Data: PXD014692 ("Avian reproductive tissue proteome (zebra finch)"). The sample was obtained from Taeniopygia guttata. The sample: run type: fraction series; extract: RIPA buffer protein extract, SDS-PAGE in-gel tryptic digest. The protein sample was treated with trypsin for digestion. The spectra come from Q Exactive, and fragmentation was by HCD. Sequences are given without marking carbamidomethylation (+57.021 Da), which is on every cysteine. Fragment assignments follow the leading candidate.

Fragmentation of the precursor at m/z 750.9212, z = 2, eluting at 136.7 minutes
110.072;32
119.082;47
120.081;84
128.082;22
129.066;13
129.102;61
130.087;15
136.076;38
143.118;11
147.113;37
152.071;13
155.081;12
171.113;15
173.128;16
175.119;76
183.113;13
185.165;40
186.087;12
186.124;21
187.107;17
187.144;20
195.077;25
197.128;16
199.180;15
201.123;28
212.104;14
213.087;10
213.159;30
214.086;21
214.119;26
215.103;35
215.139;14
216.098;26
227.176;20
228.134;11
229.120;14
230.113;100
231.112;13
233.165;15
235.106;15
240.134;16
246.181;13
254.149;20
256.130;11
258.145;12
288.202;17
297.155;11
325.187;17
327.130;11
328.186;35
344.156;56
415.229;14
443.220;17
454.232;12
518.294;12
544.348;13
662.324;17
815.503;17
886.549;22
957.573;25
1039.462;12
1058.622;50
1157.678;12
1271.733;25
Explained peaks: {"147.113": "y1 +K", "246.181": "y2 +V", "544.348": "y5 +ANI", "815.503": "y8 +SAI", "957.573": "y10 +AA", "1058.622": "y11 +T", "1157.678": "y12 +V", "1271.733": "y13 +N", "230.113": "b2 +TQ", "344.156": "b3 +N", "443.220": "b4 +V", "129.102": "y1-H2O", "130.087": "y1-NH3", "212.104": "b2-H2O", "213.087": "b2-NH3", "327.130": "b3-NH3", "415.229": "a4"}
Possible sequences:
1. TQNVTAASAIANIVK (confidence 99%)
Error: -1.9 ppm | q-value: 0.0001 | Protein: T-complex protein 1 subunit alpha (TCP1, H0ZMD5) | Residues: 171-185 | Taxon: Taeniopygia guttata | Order not shown by the fragments: T1-Q2, S8-I10, A11-I13